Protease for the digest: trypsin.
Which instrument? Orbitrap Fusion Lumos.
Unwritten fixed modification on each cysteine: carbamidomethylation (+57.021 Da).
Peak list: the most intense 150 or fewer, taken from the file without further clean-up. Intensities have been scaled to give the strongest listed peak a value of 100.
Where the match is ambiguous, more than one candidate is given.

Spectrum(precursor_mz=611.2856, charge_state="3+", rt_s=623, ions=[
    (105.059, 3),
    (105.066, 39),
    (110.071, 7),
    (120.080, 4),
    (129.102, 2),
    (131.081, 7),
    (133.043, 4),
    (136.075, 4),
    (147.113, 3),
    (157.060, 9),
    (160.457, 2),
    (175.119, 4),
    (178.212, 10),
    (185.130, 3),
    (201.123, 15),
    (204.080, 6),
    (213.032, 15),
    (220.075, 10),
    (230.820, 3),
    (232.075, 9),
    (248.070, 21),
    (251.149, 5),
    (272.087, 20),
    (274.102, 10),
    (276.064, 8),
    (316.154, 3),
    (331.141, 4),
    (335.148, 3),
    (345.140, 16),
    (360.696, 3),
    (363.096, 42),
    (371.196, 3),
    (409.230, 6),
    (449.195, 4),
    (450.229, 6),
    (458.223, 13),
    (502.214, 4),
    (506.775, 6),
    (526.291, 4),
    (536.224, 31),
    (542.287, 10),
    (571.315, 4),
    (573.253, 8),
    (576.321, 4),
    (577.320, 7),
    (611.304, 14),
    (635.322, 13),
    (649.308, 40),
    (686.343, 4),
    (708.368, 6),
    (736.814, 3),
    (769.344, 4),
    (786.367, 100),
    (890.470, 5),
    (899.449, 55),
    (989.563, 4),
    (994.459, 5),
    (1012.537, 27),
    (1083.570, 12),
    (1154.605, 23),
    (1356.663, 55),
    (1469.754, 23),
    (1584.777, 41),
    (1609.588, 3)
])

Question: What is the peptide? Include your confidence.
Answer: SCDISDAALLHLSNCR (99%)

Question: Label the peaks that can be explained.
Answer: y6+ 786.367, y12+ 1356.663, y7+ 899.449, b3+ 363.096, y14+ 1584.777, y5+ 649.308, y4+ 536.224, y8+ 1012.537, y10+ 1154.605, y13+ 1469.754, b2+ 248.070, internal-SDAA 345.140, internal-IS 201.123, y11++ 635.322, y9+ 1083.570, a2+ 220.075, internal-SDA 274.102, y9++ 542.287, internal-CD 276.064, imm. H 110.071, y8++ 506.775, y7++ 450.229, internal-LH 251.149, imm. C(cam) 133.043, y1+ 175.119, y3+ 449.195, y6-NH3+ 769.344, y5-H2O++ 316.154, internal-AL 185.130, y2+ 335.148

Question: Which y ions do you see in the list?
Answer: y1, y2, y3, y4, y5, y6, y7, y8, y9, y10, y11, y12, y13 and y14.

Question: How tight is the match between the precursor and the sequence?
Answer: The theoretical value, m/z 611.2857, yields a relative error of -0.2 ppm.

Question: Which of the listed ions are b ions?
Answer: b2 and b3.

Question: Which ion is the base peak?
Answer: Ion: y6+. m/z: 786.367. Corresponds to the last 6 residues (HLSNCR), charge 1+.